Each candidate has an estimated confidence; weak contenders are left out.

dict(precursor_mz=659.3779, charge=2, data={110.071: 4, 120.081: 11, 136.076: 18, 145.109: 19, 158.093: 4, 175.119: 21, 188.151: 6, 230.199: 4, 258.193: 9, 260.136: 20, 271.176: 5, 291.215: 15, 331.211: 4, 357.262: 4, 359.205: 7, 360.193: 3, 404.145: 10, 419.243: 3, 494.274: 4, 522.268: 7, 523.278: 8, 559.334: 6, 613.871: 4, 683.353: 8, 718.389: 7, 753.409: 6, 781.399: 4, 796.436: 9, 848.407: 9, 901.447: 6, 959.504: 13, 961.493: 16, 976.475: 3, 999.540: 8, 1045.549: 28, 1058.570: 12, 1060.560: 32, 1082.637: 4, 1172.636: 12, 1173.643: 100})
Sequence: (itraq4)-LVLC(cam)EVFK(itraq4) and a sodium ion in place of a proton (+21.982 Da), position not fixed by the fragments
Match confidence: strong
Observed mass: 1316.741 Da
Peak labels: 120.08 imm F; 145.11 cleaved tag; 230.20 a1; 258.19 b1; 291.22 y1; 357.26 b2; 522.27 y7-NH3^2; 753.41 a5; 781.40 b5; 848.41 y5; 961.49 y6; 1060.56 y7

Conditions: The sample analysed here came from Mus musculus. Recorded for this sample: material: sperm; itraq mix: Cmtm4 knockout and wild type. Proteins were cut into peptides with trypsin. Analysis was carried out on Q Exactive.